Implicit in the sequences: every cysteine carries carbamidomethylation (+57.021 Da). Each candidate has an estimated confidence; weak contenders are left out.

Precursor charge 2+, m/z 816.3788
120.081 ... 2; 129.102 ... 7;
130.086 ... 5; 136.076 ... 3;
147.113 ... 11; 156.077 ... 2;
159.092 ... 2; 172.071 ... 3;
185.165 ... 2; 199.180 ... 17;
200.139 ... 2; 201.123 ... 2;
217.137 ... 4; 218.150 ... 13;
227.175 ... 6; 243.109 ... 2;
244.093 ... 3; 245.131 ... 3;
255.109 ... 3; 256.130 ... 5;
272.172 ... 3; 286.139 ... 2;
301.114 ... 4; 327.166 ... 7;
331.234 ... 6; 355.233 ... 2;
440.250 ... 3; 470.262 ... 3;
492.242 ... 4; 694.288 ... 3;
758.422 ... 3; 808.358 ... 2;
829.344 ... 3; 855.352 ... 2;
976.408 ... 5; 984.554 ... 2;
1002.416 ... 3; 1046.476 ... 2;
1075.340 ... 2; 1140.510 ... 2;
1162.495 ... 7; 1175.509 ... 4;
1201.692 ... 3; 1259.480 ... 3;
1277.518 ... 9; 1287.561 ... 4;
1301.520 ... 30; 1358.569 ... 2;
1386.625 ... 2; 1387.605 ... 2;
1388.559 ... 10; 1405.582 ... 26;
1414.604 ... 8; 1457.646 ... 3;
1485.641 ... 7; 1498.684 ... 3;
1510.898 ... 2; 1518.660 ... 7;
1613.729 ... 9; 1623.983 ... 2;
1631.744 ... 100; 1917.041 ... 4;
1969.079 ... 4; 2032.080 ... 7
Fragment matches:
147.113,y1
218.150,y2
331.234,y3
829.344,y7
976.408,y8
1162.495,y9
1277.518,y10
1405.582,y11
1518.660,y12
227.175,b2
355.233,b3
470.262,b4
1301.520,b10
1414.604,b11
1485.641,b12
129.102,y1-H2O
130.086,y1-NH3
200.139,y2-H2O
201.123,y2-NH3
1388.559,y11-NH3
694.288,y11-H2O++
199.180,a2
1457.646,a12
1631.744,parent
244.093,internal-QD
120.081,imm(F)
159.092,imm(W)
Top candidate: LIQDWFCNSDIAK plus a sodium ion in place of a proton (+21.982 Da), site not determined, probability 0.90

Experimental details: Derived from Arabidopsis thaliana. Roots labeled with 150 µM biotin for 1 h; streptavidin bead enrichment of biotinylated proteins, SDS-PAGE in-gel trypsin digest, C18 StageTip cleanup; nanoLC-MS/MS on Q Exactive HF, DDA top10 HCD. Experimental condition: strain: Col-0; material: root; treatment: biotin 150 µM, 1 h; extract: streptavidin pull-down of biotinylated proteins. enzyme=trypsin. Measured on Q Exactive HF. Fragment peaks have been charge-reduced to 1+ wherever their charge could be determined.